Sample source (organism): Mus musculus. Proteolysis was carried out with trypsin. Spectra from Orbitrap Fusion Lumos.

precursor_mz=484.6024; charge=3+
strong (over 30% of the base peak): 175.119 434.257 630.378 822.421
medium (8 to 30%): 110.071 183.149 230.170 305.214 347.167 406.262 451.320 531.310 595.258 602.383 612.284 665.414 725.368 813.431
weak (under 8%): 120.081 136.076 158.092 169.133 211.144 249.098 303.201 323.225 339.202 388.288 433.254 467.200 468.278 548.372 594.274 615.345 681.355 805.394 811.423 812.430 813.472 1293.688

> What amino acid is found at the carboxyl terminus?
Arginine, written R.

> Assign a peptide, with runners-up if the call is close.
[+304.2071]-EPVPLQHGDR (prob. 99%)

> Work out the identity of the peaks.
y1 (175.119); y3 (347.167); y5 (612.284); y6 (725.368); y7 (822.421); b1 (434.257); b2 (531.310); b3 (630.378); y1-NH3 (158.092); y4-NH3 (467.200); y5-H2O (594.274); y5-NH3 (595.258); y7-NH3 (805.394); a1 (406.262); a3 (602.383); internal-PL-CO (183.149); internal-PL (211.144); internal-PLQ (339.202); imm H (110.071); whole tag (305.214)

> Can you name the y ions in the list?
y1, y3, y5, y6 and y7.

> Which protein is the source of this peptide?
Deubiquitinating protein VCPIP1 (Vcpip1, Q8CDG3), residues 835 to 844.

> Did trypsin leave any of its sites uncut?
The peptide contains none.